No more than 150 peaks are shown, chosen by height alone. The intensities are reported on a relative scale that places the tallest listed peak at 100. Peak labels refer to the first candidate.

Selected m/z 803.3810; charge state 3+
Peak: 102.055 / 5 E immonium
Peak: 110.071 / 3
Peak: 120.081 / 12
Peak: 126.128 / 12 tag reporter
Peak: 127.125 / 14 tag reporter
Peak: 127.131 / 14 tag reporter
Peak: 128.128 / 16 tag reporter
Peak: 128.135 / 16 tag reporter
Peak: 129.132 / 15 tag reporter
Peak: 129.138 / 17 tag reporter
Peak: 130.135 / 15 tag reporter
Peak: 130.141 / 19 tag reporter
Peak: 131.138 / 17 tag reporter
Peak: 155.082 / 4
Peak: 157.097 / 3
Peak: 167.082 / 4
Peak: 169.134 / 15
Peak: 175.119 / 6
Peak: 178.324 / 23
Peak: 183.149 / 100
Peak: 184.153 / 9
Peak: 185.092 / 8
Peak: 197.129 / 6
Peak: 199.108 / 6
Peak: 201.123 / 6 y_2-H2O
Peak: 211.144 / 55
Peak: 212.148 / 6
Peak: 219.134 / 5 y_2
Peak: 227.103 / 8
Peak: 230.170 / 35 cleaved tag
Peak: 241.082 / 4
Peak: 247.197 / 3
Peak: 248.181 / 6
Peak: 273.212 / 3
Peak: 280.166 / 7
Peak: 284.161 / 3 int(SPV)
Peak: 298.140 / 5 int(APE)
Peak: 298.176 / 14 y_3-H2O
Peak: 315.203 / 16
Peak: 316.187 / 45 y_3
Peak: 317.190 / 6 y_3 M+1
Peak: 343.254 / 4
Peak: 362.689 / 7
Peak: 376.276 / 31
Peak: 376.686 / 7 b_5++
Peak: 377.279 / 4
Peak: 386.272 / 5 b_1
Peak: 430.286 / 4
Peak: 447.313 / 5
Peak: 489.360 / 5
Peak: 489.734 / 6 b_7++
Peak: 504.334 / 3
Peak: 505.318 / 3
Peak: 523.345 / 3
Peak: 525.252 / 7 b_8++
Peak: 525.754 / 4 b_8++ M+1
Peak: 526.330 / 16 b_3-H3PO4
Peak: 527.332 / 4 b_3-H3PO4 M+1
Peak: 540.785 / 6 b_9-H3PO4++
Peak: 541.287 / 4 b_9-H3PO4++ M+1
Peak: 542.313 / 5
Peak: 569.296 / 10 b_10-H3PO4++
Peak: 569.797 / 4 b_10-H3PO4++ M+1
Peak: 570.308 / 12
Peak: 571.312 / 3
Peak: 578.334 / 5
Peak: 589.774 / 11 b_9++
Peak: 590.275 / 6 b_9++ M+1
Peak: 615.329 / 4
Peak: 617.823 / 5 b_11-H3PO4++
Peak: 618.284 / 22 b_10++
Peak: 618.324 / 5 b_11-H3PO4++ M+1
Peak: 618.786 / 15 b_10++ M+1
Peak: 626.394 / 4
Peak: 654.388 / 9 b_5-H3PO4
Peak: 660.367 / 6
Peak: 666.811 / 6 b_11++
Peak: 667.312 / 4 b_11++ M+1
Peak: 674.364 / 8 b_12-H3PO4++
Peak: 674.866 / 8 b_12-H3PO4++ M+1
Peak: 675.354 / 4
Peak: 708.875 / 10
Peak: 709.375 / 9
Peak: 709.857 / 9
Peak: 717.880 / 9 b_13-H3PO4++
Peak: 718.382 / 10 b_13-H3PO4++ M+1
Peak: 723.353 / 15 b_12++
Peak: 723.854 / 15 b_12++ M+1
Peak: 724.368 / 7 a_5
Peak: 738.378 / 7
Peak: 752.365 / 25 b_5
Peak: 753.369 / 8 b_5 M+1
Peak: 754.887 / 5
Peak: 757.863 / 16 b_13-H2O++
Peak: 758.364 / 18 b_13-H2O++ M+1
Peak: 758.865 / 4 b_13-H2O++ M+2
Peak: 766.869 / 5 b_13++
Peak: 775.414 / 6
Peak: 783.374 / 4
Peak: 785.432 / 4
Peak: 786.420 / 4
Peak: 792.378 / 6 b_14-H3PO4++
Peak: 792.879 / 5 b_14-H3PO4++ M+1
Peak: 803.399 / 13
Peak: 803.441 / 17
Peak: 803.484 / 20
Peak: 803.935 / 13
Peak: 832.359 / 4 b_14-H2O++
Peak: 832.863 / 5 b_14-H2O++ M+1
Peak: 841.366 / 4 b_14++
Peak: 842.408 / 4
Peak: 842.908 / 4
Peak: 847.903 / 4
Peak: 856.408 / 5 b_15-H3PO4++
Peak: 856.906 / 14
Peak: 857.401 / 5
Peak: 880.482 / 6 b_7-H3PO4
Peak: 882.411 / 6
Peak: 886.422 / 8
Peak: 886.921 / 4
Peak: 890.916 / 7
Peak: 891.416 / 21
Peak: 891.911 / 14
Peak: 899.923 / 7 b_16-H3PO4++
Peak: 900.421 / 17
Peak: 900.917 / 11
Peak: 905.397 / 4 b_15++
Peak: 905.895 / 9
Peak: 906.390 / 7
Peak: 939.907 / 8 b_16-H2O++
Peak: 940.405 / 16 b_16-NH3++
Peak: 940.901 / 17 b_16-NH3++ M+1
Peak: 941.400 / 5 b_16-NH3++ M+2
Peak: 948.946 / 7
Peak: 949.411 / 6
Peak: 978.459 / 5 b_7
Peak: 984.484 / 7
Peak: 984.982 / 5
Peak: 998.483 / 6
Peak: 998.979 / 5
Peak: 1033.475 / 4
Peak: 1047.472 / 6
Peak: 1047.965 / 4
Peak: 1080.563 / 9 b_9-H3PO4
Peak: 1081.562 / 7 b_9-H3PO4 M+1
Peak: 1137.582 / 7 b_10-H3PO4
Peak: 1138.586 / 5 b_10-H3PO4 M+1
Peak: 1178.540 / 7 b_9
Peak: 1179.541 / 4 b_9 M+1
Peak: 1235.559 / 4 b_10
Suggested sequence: (tmt)-RAS(ph)GAPEAEGPLSC(mmts)QSPVPIS
How sure: very high
PTMs: a TMT 6/10/11-plex tag on the N-terminus, phosphorylation on S3 and methylthio (MMTS) blocking on C14
Molecular formula: C95[13C]4H164N26[15N]O36PS2
Calculated monoisotopic mass: 2407.1116 Da
Matched intensity: 50%
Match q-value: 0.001
From protein: calcium/calmodulin-dependent protein kinase (Camk2b, Q5SVJ0)
Neutral mass: 2407.121 Da
Cleavage: one end was not made by the enzyme
Order taken from the database: A2-A5, P6-E7, S16-V18, I20-S21

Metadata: The specimen is from Mus musculus. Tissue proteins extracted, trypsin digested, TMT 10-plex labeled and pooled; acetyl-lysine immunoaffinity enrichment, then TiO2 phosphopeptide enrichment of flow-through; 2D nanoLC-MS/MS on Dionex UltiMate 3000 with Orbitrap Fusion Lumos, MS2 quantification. Proteolysis: trypsin. These spectra were measured on Orbitrap Fusion Lumos.